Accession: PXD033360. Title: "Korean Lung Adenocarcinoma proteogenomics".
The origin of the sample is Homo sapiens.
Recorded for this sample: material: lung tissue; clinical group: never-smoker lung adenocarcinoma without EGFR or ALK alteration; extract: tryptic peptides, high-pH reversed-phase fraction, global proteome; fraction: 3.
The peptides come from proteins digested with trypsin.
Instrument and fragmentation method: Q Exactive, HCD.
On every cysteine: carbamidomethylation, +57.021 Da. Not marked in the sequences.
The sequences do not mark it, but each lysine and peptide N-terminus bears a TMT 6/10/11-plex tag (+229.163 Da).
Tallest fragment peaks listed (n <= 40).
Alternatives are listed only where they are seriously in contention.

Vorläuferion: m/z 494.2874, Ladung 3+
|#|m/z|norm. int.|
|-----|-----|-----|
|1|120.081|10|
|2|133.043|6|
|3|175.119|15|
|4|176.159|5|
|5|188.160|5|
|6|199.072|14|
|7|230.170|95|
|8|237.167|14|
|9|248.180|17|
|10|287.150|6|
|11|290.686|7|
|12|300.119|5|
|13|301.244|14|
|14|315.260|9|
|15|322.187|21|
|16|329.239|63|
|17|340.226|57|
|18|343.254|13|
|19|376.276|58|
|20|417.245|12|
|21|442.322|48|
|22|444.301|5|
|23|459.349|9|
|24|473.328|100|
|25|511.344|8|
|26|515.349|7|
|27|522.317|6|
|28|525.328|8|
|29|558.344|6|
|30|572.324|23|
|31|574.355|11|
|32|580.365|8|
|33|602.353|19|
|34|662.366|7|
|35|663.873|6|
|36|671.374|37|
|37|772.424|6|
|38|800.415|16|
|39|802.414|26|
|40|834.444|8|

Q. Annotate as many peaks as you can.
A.
m/z 376.276: y1 +K
m/z 340.226: y3^2+ +FR
m/z 343.254: b1 +L
m/z 444.301: b2 +T
m/z 558.344: b3 +N
m/z 802.414: b5 +ED
m/z 515.349: y2-17
m/z 315.260: a1
m/z 120.081: imm(F)
m/z 230.170: whole tag

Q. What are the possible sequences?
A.
1. LTNEDFRK (0.95)

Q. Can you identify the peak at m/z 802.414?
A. The peak at m/z 802.414 is the ion b5, which here means the first 5 residues (LTNED), charge 1+.

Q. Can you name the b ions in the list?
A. b1, b2, b3 and b5.